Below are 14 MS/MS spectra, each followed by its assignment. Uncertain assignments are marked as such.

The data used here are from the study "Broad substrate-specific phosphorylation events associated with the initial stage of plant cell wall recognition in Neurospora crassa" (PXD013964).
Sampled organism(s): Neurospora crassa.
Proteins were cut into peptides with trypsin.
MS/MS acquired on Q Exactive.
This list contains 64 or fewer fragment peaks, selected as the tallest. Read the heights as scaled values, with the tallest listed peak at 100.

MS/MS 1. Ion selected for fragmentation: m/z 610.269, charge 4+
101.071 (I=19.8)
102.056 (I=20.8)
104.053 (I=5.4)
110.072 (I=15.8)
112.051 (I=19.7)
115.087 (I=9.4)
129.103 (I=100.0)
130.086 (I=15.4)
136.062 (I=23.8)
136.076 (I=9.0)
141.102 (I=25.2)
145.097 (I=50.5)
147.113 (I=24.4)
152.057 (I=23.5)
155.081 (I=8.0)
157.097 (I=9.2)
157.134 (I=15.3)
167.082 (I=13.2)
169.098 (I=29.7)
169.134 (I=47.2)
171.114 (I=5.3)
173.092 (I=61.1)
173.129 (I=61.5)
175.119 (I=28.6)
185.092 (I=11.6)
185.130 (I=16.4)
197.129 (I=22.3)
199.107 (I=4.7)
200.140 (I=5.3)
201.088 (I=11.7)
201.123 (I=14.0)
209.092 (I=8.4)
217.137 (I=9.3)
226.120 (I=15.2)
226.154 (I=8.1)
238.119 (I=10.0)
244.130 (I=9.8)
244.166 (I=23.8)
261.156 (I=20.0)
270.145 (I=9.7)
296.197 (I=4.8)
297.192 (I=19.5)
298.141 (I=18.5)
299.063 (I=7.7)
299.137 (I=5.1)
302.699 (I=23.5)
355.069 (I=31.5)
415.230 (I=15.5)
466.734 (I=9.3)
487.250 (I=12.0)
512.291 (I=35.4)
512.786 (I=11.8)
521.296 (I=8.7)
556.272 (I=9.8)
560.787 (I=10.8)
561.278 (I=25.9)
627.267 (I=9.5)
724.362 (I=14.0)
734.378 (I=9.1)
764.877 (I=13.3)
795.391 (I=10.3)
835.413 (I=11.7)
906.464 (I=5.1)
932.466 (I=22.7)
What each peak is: no assignments
Likeliest peptide: no confident match

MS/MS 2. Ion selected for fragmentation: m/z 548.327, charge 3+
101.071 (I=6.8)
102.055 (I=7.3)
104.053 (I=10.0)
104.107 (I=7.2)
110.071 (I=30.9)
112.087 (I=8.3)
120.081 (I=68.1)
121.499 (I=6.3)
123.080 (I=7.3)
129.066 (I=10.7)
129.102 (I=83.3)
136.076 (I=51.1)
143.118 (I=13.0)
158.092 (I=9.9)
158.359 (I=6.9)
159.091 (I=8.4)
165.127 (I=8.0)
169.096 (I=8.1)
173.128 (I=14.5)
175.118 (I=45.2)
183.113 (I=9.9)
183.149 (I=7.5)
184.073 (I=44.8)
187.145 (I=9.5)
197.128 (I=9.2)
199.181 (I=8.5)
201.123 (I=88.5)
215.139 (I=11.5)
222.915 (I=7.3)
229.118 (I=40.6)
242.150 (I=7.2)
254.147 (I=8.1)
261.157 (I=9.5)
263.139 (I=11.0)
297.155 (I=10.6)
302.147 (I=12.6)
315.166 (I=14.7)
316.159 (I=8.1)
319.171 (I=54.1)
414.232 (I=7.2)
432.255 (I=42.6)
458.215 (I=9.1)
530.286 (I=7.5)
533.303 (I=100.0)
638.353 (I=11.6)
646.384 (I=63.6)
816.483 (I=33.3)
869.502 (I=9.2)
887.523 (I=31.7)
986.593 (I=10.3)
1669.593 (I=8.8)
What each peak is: no assignments
Likeliest peptide: none found

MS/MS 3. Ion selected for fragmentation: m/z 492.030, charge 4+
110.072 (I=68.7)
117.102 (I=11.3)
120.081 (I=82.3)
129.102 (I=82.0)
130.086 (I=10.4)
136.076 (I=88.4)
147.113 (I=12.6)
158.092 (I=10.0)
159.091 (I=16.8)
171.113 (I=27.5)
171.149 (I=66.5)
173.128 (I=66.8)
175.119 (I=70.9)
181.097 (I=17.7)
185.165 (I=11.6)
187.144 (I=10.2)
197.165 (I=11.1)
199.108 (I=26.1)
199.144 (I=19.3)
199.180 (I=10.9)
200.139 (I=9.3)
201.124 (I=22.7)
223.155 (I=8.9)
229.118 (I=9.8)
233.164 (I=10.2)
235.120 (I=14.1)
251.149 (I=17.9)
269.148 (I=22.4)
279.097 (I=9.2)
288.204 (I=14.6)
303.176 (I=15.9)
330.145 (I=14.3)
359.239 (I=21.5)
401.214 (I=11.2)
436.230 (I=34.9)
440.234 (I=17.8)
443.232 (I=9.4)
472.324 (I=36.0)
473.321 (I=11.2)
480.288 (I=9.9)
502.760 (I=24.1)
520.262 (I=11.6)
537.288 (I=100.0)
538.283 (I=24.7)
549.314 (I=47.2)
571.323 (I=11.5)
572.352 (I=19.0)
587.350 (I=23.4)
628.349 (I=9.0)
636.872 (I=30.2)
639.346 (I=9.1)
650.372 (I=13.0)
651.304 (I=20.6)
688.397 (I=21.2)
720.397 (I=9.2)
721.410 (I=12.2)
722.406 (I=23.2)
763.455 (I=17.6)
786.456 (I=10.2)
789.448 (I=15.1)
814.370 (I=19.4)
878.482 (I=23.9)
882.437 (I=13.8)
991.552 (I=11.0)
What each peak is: no assignments
Likeliest peptide: no confident match

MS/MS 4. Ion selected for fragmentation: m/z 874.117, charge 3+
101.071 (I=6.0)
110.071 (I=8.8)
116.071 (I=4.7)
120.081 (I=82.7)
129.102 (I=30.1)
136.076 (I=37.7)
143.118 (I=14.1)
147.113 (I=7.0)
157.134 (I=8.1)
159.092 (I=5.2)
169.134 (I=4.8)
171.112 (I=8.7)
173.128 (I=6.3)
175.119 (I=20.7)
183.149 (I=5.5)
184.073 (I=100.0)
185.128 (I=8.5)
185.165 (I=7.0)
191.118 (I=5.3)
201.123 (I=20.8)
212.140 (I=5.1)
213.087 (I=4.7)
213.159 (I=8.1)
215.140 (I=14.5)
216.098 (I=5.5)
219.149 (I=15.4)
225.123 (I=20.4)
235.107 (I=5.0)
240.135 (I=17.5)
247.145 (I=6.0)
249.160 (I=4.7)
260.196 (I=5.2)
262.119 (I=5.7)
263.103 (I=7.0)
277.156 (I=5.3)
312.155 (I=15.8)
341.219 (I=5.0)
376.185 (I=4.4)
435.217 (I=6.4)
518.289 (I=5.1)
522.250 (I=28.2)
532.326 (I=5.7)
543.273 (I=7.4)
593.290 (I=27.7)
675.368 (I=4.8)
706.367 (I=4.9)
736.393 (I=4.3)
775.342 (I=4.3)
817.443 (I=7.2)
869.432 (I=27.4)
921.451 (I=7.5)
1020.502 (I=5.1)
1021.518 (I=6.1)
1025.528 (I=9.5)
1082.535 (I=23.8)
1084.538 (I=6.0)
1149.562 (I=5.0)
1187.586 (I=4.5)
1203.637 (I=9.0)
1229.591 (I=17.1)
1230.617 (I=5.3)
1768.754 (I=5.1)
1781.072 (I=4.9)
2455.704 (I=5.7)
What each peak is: no assignments
Likeliest peptide: none found

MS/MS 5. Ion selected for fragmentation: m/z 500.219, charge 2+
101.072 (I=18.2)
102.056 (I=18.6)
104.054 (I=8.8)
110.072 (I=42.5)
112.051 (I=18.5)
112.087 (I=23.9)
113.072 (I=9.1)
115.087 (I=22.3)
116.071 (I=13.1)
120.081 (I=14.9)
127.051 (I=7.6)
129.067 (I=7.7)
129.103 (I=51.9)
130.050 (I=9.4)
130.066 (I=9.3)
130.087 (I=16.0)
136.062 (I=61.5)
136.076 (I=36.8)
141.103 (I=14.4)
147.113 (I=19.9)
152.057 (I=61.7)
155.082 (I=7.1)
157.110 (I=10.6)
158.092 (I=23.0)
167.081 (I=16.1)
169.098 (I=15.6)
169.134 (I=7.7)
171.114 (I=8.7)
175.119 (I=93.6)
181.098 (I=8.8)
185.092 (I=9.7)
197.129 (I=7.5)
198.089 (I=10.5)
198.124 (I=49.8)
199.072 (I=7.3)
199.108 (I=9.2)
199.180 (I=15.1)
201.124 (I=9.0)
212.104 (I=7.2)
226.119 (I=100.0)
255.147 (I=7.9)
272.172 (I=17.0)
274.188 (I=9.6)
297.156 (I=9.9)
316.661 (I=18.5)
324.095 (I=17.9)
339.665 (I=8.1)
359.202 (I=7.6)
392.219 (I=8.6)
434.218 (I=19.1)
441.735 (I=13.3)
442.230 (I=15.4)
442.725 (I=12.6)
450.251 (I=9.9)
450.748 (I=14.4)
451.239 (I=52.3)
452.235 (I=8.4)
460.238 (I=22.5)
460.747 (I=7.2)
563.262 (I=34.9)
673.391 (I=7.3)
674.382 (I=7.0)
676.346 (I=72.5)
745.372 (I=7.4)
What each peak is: 102.056 (E immonium) | 112.087 (R-NH3 immonium) | 127.051 (b2-H3PO4) | 157.110 (y1-H2O) | 158.092 (y1-NH3) | 175.119 (y1) | 226.119 (b3-H3PO4) | 274.188 (y2) | 324.095 (b3) | 434.218 (y3) | 563.262 (y4) | 676.346 (y5)
Likeliest peptide: S(ph)GVIEC(cam)VR
Confidence: 0.95
Close rivals: -

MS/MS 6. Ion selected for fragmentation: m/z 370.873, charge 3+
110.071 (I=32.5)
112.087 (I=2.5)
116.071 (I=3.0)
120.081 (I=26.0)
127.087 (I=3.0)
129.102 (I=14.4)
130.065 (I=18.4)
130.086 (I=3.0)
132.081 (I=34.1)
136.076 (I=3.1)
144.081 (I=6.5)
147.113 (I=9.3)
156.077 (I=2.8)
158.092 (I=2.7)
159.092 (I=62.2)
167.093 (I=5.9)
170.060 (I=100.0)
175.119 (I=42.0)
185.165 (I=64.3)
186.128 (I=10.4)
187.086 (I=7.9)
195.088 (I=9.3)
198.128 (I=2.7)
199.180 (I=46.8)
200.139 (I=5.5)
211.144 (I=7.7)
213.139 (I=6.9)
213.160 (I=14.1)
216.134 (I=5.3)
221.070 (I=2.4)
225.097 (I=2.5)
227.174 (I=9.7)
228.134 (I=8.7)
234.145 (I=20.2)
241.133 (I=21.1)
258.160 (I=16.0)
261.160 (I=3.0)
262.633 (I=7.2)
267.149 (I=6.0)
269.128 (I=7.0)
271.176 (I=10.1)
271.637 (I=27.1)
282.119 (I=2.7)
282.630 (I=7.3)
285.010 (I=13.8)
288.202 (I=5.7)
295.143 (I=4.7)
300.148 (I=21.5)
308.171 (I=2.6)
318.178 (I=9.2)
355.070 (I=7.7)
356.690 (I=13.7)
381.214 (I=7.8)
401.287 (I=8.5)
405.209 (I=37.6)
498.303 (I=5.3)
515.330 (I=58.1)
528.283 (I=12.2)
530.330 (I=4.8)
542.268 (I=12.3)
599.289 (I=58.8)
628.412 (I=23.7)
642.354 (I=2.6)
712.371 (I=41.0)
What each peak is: no assignments
Likeliest peptide: none found

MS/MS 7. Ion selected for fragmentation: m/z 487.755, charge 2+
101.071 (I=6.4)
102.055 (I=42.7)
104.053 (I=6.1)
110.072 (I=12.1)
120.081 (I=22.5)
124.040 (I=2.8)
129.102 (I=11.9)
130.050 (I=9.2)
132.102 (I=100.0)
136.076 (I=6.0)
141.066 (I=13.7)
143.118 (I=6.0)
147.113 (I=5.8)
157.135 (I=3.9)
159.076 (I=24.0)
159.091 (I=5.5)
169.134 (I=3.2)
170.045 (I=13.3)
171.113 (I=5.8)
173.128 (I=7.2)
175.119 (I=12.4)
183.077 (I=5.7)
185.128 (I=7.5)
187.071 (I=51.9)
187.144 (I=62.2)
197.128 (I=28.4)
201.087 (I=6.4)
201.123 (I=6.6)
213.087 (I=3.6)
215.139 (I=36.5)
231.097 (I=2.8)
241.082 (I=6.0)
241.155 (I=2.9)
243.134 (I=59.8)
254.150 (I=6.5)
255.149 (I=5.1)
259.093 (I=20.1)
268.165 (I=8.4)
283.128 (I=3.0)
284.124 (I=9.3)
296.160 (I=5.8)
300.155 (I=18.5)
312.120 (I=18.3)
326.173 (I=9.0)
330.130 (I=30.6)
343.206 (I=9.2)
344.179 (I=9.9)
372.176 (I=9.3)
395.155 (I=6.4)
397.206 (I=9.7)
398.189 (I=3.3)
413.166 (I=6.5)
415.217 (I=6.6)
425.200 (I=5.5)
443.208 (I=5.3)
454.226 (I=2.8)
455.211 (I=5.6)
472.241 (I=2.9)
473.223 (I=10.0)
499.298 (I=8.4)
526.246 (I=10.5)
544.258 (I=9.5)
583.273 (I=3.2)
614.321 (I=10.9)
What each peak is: 102.055 (E immonium) | 132.102 (y1) | 143.118 (int LG-CO) | 157.135 (int AL-CO) | 159.076 (int GE-CO) | 171.113 (int LG) | 183.077 (int EA-H2O) | 185.128 (int AL) | 187.071 (int GE) | 187.144 (a2) | 197.128 (b2-H2O) | 201.087 (int EA) | 215.139 (b2) | 231.097 (int EE-CO) | 241.082 (int EE-H2O) | 243.134 (y2-H2O) | 259.093 (int EE) | 300.155 (y3-H2O) | 312.120 (int EEA-H2O) | 326.173 (b3-H2O) | 330.130 (int EEA) | 344.179 (b3) | 372.176 (int LEE) | 455.211 (b4-H2O) | 473.223 (b4) | 526.246 (b5-H2O) | 544.258 (b5)
Likeliest peptide: TLEEALGEL
Confidence: 0.70
Close rivals: -

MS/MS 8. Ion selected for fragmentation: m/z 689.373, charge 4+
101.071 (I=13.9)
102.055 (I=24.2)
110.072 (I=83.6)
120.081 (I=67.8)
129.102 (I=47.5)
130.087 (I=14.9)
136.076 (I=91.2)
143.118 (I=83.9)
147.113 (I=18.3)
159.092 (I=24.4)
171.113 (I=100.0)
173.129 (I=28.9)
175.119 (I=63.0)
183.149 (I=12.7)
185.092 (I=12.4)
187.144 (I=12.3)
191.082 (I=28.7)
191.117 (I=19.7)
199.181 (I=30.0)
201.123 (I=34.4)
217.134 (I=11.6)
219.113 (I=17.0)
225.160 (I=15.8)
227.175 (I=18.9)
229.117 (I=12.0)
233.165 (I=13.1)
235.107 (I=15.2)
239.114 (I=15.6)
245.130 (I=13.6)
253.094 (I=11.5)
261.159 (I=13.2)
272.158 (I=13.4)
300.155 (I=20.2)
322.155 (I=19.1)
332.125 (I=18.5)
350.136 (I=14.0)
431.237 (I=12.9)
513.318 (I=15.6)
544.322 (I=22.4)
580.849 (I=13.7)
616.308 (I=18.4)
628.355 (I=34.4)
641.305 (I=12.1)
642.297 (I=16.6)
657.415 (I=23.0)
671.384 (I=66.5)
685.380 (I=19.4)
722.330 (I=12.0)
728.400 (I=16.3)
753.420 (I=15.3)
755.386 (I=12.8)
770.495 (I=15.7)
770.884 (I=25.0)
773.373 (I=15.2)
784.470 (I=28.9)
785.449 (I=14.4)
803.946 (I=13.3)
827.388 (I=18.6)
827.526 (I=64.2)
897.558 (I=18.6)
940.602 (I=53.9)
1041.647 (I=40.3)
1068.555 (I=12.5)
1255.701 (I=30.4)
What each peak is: no assignments
Likeliest peptide: no peptide assigned

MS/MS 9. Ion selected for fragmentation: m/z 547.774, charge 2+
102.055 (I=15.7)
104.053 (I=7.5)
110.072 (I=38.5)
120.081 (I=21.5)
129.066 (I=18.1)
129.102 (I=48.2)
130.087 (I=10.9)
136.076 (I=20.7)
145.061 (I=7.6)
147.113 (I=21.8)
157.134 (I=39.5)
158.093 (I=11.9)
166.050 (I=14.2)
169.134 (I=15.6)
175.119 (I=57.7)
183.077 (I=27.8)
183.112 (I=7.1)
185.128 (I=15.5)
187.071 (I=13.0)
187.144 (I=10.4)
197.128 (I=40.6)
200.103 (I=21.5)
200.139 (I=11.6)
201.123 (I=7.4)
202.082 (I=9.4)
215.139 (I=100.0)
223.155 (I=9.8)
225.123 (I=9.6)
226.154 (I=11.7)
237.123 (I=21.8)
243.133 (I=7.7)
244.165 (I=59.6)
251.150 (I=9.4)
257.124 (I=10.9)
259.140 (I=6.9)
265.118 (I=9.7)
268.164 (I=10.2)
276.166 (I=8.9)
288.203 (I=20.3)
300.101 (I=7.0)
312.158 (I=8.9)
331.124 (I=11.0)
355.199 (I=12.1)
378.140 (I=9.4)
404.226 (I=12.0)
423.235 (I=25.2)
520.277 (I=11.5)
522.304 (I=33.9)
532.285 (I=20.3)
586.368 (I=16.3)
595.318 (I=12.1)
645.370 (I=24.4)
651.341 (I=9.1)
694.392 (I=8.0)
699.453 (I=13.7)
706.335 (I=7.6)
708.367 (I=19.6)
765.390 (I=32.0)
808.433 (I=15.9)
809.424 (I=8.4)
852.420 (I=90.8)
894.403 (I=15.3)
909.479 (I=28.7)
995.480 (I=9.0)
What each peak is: 102.055 (a1) | 120.081 (F immonium) | 158.093 (y1-NH3) | 175.119 (y1) | 202.082 (int SGG) | 215.139 (a2) | 225.123 (b2-H2O) | 243.133 (b2) | 259.140 (y2-NH3) | 276.166 (y2) | 312.158 (b3-H2O) | 331.124 (int SGGE) | 423.235 (y3) | 522.304 (y4) | 651.341 (y5) | 708.367 (y6) | 765.390 (y7) | 852.420 (y8)
Likeliest peptide: EISGGEVFTR
Confidence: 0.90
Close rivals: -

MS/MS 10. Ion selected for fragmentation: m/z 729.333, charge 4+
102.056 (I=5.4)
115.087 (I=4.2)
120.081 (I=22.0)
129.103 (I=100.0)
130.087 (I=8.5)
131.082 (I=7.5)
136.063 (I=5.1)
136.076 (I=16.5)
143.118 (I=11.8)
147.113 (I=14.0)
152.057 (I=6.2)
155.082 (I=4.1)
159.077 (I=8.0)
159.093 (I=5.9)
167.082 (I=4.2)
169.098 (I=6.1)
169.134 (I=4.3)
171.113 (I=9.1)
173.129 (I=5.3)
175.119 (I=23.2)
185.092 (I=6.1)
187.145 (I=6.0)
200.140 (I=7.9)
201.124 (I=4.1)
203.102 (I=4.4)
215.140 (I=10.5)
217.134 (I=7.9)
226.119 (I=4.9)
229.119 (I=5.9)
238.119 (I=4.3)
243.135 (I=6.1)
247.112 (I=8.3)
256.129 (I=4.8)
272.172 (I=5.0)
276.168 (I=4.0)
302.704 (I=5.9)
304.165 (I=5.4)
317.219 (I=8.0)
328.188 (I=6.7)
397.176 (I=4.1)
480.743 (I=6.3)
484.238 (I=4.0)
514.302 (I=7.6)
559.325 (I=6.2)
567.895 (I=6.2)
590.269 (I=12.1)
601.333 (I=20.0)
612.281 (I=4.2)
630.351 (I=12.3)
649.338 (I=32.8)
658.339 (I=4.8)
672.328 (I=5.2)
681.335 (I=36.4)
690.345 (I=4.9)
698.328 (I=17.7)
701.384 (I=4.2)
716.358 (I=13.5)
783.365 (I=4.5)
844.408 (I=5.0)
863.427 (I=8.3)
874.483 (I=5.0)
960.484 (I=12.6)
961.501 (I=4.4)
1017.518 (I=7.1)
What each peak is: no assignments
Likeliest peptide: none found

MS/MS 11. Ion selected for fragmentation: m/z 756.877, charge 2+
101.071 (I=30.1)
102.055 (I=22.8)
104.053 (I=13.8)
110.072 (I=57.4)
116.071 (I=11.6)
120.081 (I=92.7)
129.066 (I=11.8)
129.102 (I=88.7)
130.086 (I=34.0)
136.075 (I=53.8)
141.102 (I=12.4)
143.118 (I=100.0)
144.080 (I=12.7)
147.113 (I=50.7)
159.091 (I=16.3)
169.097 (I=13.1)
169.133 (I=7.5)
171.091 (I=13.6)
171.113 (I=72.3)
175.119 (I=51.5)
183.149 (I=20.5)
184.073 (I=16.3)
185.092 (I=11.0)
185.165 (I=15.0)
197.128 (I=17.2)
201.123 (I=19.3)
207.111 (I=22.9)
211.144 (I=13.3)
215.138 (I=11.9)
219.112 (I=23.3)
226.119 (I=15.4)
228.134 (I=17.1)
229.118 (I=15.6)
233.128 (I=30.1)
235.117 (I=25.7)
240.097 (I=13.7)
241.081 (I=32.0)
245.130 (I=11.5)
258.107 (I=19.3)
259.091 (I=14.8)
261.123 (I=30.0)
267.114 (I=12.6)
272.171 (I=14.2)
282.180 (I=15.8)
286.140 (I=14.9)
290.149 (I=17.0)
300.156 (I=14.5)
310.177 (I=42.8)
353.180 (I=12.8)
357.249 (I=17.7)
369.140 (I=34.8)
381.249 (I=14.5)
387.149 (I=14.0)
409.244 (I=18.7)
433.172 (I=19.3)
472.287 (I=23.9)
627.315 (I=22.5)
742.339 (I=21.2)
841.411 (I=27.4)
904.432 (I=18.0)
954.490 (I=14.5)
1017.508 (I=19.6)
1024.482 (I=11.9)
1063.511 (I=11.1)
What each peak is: no assignments
Likeliest peptide: no confident match

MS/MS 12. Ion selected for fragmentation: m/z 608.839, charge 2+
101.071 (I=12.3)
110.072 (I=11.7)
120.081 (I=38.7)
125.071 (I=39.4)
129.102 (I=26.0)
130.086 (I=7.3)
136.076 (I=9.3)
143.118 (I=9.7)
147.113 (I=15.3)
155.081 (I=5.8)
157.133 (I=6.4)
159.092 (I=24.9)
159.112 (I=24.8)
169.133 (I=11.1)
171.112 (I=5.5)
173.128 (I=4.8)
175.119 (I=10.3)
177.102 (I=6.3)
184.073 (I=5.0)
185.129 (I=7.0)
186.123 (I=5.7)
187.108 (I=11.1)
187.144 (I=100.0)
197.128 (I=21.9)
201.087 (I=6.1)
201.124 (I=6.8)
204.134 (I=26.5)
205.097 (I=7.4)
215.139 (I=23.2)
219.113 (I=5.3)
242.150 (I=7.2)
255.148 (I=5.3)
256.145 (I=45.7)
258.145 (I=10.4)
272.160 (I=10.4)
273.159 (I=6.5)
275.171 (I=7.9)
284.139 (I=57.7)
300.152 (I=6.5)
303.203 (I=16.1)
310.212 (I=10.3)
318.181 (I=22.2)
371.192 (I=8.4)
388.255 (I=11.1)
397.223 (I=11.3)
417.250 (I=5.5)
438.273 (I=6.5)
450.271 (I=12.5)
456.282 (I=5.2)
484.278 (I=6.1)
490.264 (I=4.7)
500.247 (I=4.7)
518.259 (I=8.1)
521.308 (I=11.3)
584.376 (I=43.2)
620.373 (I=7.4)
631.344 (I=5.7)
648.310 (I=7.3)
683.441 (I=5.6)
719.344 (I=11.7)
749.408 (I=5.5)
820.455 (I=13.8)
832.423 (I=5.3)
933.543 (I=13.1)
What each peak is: no assignments
Likeliest peptide: not identified

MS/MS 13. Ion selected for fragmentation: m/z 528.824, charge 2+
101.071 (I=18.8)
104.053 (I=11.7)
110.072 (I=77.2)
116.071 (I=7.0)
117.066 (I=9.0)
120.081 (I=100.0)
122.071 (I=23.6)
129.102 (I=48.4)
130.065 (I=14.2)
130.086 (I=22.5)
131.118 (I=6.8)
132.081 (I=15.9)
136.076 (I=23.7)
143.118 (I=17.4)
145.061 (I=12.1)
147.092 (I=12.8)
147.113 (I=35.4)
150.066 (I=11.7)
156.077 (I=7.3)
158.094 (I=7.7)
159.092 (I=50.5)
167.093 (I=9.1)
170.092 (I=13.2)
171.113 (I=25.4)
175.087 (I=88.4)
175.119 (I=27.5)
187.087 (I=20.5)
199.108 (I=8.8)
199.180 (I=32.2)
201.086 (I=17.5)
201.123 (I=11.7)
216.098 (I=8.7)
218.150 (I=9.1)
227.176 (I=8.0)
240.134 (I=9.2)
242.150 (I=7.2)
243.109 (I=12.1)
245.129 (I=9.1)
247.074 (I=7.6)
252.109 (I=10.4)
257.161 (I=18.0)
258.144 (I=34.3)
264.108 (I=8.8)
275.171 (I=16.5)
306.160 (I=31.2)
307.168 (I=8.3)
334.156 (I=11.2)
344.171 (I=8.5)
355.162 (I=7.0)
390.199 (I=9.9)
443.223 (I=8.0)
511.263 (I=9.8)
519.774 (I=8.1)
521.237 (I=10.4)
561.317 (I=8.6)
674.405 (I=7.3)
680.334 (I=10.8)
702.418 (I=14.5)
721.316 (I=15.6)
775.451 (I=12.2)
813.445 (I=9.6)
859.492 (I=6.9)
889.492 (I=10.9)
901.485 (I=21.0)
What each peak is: 101.071 (Q immonium) | 129.102 (y1-H2O) | 130.086 (y1-NH3) | 147.113 (y1) | 199.180 (a2) | 227.176 (b2) | 702.418 (y6) | 813.445 (y7-NH3)
Likeliest peptide: LLQSLNQIK
Confidence: 0.35
Close rivals: LLQSLNIQK - 0.20
These differ by one swap of neighbours.

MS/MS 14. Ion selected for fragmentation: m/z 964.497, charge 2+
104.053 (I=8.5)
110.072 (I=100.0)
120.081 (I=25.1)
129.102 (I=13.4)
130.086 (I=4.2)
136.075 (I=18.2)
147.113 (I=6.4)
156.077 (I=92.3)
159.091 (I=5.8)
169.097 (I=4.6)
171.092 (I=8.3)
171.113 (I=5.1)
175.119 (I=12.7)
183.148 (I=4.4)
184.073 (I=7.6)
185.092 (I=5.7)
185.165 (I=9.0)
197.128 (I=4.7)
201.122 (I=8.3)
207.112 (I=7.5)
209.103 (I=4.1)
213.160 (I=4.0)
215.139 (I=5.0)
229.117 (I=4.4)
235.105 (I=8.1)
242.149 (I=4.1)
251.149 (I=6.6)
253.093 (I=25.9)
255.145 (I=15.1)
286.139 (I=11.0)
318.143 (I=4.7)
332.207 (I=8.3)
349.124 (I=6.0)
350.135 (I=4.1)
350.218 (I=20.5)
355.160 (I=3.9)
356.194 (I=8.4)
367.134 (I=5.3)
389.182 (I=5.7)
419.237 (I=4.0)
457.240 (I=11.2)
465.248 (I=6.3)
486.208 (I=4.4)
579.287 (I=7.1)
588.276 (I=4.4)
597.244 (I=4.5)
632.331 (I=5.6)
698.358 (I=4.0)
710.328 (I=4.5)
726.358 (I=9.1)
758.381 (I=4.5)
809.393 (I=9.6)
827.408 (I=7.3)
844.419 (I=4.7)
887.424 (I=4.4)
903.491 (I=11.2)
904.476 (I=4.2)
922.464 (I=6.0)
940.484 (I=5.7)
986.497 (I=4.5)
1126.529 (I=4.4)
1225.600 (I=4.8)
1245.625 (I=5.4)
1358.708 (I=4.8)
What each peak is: no assignments
Likeliest peptide: none found